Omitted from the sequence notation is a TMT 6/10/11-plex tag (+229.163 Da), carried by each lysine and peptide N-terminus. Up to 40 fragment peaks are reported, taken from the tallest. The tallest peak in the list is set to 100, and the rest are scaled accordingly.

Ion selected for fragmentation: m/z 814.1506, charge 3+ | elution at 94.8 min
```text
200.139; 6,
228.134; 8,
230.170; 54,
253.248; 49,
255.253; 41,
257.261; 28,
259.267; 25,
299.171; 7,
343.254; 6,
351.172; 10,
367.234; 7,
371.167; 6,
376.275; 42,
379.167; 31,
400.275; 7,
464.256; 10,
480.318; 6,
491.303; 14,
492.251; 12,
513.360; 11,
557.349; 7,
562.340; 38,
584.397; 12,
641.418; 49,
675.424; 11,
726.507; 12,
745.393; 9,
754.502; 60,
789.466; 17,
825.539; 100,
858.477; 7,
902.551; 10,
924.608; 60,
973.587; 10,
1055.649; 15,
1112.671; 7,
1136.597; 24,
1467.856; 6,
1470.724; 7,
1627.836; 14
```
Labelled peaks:
200.139	int NL-CO
228.134	int NL
230.170	tag ion
299.171	int NLA
343.254	b1
376.275	y1
400.275	b2
491.303	y2
513.360	b3
562.340	y3
584.397	b4
641.418	b5
675.424	y4
726.507	a6
754.502	b6
789.466	y5
825.539	b7
902.551	y6
924.608	b8
973.587	y7
1055.649	b9
1112.671	b10
1467.856	b13
Peptide call: IGLAGLAVMGQNLALNIADK (prob. 0.99)
PTMs: only the fixed ones | Precursor error: +0.4 ppm | Protein's organism: Pisum sativum | Measured neutral mass: 2439.430 Da | Order not shown by the fragments: Q11-L13

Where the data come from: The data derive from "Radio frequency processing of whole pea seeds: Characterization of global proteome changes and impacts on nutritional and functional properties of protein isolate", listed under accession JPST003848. Species: Lathyrus oleraceus subsp. oleraceus. Sample details: material: seed protein isolate. The protein sample was treated with trypsin for digestion. Measured on Q Exactive.